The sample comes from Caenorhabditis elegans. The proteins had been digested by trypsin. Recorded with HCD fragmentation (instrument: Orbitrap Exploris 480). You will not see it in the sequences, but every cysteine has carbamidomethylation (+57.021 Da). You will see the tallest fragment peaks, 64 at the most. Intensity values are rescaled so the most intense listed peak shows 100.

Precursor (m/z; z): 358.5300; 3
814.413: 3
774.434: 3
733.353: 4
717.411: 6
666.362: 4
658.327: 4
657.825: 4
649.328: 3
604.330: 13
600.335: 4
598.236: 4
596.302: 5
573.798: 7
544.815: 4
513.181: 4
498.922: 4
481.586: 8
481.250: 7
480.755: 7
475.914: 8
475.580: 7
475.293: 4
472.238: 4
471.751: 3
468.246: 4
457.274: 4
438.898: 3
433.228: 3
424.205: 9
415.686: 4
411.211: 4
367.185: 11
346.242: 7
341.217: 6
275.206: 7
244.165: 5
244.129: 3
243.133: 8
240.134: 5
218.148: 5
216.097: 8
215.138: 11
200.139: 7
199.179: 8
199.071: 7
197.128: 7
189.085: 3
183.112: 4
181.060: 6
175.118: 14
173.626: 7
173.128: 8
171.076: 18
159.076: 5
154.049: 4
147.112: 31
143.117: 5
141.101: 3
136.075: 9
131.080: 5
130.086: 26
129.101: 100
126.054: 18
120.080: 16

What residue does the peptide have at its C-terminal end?
Lysine (K).

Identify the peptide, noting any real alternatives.
IINHQSYAK [99%]

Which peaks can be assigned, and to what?
y1 at 147.112; y2 at 218.148; y4 at 468.246; y5 at 596.302; y6 at 733.353; y6++ at 367.185; y7++ at 424.205; y8++ at 480.755; b3 at 341.217; y1-H2O at 129.101; y1-NH3 at 130.086; y2-H2O at 200.139; y7-NH3++ at 415.686; y8-NH3++ at 472.238; a2 at 199.179; immonium Y at 136.075

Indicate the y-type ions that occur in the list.
y1, y2, y4, y5, y6, y7 and y8.

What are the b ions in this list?
b3.

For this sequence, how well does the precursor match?
Error in ppm: +1.5 (calculated m/z 358.5295).

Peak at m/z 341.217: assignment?
m/z 341.217, ion b3, the first 3 residues (IIN), charge 1+.